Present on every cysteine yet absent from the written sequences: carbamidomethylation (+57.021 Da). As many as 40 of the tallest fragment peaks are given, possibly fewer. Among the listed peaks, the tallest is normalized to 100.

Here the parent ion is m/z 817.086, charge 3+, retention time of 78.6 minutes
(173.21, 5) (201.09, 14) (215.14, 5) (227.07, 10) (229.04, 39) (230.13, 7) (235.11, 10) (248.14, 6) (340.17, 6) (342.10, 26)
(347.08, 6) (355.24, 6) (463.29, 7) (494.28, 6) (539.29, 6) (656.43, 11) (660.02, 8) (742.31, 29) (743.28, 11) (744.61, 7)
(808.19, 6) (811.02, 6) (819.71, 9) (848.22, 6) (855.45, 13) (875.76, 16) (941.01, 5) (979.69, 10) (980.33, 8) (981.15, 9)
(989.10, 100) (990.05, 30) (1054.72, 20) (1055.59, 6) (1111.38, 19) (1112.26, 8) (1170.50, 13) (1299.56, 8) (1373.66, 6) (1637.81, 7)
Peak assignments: a(2)+ 201.09; b(2)+ 229.04; y(2)+ 248.14; b(3)+ 342.10; y(3)+ 347.08; y(6)+ 656.43; y(17)+++ 660.02; y(14)++ 819.71; y(15)++ 875.76; y(17)-H2O++ or y(17)-NH3++ 980.33; y(17)++ 989.10; y(18)++ 1054.72; y(19)++ 1111.38; y(12)+ 1373.66; y(14)+ 1637.81
Candidate: VEIMPELTYEDEDKTPIVVTK
Match confidence: probable, 90%
Other possibilities: none
PTMs: none; Taxon: Filifactor alocis; Precursor neutral mass: 2448.236 Da

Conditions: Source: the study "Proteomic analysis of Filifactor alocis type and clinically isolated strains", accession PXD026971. The biological source of the sample is Filifactor alocis. The study compares the whole proteomes of a Filifactor alocis reference strain and nine clinical oral isolates by label-free quantification, in triplicate cultures per strain. Strains carrying the RTX toxin gene ftxA are compared with strains lacking it. Sample details: material: cells; medium: fastidious anaerobe agar; time: 3 days; extract: tryptic digest (PreOmics iST). Enzyme used for proteolysis: trypsin. Acquisition: HCD on Orbitrap Fusion. Fragment tolerance: 0.5 m/z.